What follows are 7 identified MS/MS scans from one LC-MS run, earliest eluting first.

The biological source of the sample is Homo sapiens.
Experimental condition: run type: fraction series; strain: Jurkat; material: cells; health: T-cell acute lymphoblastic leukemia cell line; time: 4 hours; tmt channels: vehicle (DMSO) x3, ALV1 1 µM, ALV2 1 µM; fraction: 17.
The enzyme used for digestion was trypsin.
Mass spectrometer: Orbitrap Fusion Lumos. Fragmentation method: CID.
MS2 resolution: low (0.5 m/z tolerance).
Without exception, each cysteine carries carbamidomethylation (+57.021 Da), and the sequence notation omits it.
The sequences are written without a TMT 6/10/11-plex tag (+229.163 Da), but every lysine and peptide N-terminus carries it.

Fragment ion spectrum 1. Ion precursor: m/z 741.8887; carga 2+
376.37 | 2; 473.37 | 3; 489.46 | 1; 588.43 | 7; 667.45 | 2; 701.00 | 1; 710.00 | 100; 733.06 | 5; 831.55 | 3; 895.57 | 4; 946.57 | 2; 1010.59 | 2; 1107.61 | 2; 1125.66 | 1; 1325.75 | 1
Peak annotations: [(376.37, "y1"), (489.46, "y2"), (1010.59, "y6"), (1125.66, "y7"), (473.37, "b2"), (733.06, "precursor-H2O++")]
Possible identities:
  QDDCM[Oxidation]VLK [fairly high]
Theoretical neutral mass: 1481.7624 Da; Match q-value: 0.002; Taxon: Homo sapiens

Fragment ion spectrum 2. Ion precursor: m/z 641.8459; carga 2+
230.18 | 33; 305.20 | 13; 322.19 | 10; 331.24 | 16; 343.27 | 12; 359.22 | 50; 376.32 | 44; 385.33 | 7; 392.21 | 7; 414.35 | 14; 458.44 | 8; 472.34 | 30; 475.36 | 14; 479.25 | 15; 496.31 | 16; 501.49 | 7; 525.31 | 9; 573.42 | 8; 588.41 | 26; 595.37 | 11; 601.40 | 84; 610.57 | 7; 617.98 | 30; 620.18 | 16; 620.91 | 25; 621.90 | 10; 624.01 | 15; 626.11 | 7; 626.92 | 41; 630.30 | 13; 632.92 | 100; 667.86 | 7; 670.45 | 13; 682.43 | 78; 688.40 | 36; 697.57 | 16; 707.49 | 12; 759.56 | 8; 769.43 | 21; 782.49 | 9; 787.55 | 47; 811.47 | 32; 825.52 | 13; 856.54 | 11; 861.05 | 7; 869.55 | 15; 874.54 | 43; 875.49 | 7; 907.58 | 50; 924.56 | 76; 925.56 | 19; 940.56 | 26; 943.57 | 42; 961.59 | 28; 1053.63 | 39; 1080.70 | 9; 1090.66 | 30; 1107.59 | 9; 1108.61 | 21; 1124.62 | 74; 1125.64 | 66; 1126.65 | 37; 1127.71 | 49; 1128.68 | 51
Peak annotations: [(322.19, "y2"), (496.31, "y4"), (595.37, "y5"), (682.43, "y6"), (811.47, "y7"), (924.56, "y8"), (359.22, "b1"), (472.34, "b2"), (601.40, "b3"), (688.40, "b4"), (787.55, "b5"), (874.54, "b6"), (961.59, "b7"), (1108.61, "b8"), (305.20, "y2-NH3"), (392.21, "y3-NH3"), (479.25, "y4-NH3"), (670.45, "b4-H2O"), (769.43, "b5-H2O"), (856.54, "b6-H2O"), (943.57, "b7-H2O"), (1090.66, "b8-H2O"), (331.24, "a1"), (573.42, "a3"), (632.92, "precursor-H2O++"), (875.49, "b6 iso1"), (925.56, "y8 iso1")]
Possible identities:
  ELESVSSFR [high]
Theoretical neutral mass: 1281.6768 Da; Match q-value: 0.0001; Taxon: Homo sapiens

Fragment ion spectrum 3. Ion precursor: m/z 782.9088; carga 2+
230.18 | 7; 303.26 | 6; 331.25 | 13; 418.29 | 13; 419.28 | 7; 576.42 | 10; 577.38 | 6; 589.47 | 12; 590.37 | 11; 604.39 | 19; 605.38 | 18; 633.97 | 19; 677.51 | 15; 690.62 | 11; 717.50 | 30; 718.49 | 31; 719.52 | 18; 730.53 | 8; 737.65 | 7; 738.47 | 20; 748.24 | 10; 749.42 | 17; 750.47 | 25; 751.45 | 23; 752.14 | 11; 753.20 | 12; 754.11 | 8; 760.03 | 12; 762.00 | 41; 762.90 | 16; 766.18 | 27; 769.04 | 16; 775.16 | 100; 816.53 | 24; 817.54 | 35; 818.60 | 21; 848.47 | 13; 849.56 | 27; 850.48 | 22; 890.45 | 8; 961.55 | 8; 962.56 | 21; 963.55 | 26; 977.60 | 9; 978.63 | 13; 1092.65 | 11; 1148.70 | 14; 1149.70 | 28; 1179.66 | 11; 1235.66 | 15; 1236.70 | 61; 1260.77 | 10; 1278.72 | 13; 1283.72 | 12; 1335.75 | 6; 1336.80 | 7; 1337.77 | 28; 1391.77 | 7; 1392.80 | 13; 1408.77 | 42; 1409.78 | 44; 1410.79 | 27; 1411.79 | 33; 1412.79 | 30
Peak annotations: [(589.47, "y6"), (749.42, "y7"), (848.47, "y8"), (961.55, "y9"), (331.25, "b1"), (418.29, "b2"), (604.39, "b3"), (717.50, "b4"), (816.53, "b5"), (303.26, "a1"), (576.42, "a3")]
Possible identities:
  TSWLVCNSVGGR [fairly high]
Theoretical neutral mass: 1563.8031 Da; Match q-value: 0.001; Taxon: Homo sapiens

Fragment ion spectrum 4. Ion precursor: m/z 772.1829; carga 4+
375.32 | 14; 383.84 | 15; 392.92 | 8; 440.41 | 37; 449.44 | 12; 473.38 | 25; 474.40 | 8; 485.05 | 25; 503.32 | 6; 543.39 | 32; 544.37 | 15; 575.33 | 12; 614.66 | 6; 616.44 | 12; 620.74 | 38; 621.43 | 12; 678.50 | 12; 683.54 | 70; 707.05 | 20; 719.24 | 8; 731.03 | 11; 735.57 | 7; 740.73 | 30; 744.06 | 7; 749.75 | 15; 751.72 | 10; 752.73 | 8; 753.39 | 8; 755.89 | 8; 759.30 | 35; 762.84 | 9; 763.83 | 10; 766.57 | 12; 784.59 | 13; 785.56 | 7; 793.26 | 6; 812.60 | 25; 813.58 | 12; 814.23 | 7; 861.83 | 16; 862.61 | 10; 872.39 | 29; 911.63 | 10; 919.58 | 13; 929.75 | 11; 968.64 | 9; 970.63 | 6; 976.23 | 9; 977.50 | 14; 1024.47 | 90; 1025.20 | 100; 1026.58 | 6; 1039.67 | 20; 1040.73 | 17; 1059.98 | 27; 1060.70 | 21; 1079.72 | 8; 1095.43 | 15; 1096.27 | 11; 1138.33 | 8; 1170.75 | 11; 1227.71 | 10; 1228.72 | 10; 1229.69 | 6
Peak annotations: [(473.38, "y2"), (812.60, "y5"), (970.63, "y7"), (1227.71, "y9"), (793.26, "y10++"), (861.83, "y11++"), (1024.47, "y14++"), (1059.98, "y15++"), (707.05, "y15+++"), (1095.43, "y16++"), (543.39, "b4"), (784.59, "b7"), (392.92, "b7++"), (968.64, "b9"), (1039.67, "b10"), (751.72, "b14++"), (620.74, "b15+++"), (766.57, "b7-H2O"), (616.44, "b12-H2O++"), (474.40, "y2 iso1"), (544.37, "b4 iso1"), (785.56, "b7 iso1"), (813.58, "y5 iso1")]
Possible identities:
  AAGNPGSLAAPIDHKPCSAPLEPK [fairly high]
Theoretical neutral mass: 3084.6999 Da; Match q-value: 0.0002; Taxon: Homo sapiens

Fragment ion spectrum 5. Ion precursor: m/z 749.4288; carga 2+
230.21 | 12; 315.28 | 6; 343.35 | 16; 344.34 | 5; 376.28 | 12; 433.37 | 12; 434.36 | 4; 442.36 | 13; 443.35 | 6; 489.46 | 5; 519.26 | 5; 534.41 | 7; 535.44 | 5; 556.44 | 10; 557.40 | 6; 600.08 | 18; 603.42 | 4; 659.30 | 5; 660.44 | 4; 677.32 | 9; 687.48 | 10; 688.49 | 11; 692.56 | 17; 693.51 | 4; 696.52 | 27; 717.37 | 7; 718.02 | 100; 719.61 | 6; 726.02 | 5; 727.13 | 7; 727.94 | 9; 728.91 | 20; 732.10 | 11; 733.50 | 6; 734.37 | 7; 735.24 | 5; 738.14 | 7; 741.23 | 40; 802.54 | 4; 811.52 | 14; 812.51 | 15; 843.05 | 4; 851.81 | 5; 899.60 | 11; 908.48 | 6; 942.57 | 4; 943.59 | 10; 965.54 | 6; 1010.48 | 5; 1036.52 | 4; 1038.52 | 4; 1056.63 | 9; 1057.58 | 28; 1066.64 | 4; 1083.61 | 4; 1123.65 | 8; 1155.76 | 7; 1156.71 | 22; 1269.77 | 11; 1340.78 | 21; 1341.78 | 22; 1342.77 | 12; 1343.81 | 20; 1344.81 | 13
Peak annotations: [(376.28, "y1"), (433.37, "y2"), (534.41, "y3"), (811.52, "y6"), (942.57, "y7"), (1056.63, "y8"), (1155.76, "y9"), (343.35, "b1"), (442.36, "b2"), (556.44, "b3"), (687.48, "b4"), (1038.52, "y8-H2O"), (315.28, "a1"), (434.36, "y2 iso1")]
Possible identities:
  LVNMGGYTGK [high]
Theoretical neutral mass: 1496.8427 Da; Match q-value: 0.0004

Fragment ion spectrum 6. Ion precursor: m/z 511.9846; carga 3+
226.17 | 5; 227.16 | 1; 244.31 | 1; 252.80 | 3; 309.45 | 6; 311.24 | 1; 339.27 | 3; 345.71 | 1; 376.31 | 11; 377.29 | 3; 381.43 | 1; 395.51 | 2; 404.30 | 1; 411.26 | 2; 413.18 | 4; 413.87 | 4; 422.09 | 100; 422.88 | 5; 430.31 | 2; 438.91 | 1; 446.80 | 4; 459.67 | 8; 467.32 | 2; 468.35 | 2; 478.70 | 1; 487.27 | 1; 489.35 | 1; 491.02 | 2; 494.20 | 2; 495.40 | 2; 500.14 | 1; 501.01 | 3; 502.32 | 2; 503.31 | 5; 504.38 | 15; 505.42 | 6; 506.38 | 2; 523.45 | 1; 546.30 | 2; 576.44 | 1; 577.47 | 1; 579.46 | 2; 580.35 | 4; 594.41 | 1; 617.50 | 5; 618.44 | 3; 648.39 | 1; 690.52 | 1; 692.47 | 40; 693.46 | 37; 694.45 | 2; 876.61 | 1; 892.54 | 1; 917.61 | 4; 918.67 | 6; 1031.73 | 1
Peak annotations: [(376.31, "y1"), (504.38, "y2"), (252.80, "y2++"), (617.50, "y3"), (309.45, "y3++"), (422.09, "y5++"), (579.46, "b3"), (692.47, "b4"), (917.61, "b6"), (377.29, "y1 iso1"), (505.42, "y2 iso1")]
Possible identities:
  YSVIPQIQK [fairly high]
Theoretical neutral mass: 1532.9332 Da; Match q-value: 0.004; Taxon: Homo sapiens

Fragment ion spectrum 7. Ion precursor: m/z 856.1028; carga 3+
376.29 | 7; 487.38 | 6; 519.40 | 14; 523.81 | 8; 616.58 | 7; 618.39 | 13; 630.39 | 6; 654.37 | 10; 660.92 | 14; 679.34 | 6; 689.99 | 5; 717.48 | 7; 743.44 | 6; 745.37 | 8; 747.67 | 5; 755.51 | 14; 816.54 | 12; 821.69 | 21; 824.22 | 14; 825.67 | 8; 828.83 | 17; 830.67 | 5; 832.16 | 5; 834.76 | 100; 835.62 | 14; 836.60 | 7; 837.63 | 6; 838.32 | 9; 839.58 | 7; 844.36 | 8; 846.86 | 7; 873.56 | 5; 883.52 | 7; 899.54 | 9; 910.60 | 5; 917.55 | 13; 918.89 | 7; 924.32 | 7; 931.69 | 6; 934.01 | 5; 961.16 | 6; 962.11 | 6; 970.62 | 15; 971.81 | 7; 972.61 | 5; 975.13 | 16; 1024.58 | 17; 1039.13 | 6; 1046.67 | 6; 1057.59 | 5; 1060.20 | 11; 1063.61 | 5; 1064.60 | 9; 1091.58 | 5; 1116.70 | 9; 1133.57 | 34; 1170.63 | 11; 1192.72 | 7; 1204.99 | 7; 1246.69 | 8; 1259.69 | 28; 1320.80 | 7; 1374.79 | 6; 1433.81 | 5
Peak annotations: [(519.40, "y4"), (618.39, "y5"), (755.51, "y6"), (883.52, "y7"), (970.62, "y8"), (1133.57, "y9"), (1246.69, "y10"), (1374.79, "y11"), (825.67, "y13++"), (487.38, "b3"), (745.37, "b5"), (816.54, "b6"), (917.55, "b7"), (1064.60, "b8"), (1192.72, "b9"), (1320.80, "b10"), (660.92, "b10++"), (1433.81, "b11"), (975.13, "b15++"), (1024.58, "b16++"), (1060.20, "b17++"), (899.54, "b7-H2O"), (1046.67, "b8-H2O"), (1116.70, "b18++ or y19-H2O++"), (971.81, "y8 iso1")]
Possible identities:
  SGLEEATFQQIYSQHVALCR [high]
Theoretical neutral mass: 2565.2849 Da; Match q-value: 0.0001; Taxon: Homo sapiens